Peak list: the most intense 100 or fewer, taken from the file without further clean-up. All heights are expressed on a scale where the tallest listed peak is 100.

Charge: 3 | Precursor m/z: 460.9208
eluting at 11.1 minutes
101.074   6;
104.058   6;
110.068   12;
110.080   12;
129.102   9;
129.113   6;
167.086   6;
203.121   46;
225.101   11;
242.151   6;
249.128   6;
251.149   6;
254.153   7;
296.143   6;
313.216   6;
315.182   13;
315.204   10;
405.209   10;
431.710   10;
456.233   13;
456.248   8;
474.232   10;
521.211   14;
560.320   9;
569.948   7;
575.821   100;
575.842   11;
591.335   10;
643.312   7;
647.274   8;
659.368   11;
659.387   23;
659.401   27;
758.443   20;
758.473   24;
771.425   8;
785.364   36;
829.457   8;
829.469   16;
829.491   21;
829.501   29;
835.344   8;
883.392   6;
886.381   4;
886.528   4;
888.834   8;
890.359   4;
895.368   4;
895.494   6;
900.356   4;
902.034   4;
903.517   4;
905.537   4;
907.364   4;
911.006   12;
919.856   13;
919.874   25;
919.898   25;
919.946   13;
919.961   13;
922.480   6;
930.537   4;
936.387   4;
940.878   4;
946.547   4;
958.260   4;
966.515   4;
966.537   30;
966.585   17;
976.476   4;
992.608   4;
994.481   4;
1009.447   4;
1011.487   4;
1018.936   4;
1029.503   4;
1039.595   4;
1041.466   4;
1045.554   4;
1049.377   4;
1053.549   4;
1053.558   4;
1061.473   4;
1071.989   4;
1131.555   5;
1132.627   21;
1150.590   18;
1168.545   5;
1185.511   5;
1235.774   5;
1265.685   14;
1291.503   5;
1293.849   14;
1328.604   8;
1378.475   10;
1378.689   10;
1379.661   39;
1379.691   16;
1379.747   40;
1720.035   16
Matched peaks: 110.068 -> imm(H); 129.113 -> imm(R); 203.121 -> a2; 560.320 -> y6; 575.821 -> y12^2; 659.387 -> y7; 758.443 -> y8; 829.491 -> y9; 966.537 -> y10; 1053.558 -> y11; 1132.627 -> b11-17; 1150.590 -> y12
Candidate: MVPSHAVVARTVGG - 99%
Modified residues: none | Theoretical neutral mass: 1379.7344 Da | Error: +4.5 ppm | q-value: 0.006 | Source protein: Serotransferrin (TF, Q29443) | Position in protein: 268-281 | Neutral mass: 1379.741 Da | Order not fixed by the main ion series: M1-V2, A9-G14

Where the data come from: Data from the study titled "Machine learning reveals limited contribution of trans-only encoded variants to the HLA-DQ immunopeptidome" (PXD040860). The sample originates from Homo sapiens. Peptides analyzed as is, no protease digest. MS instrument: TripleTOF 5600.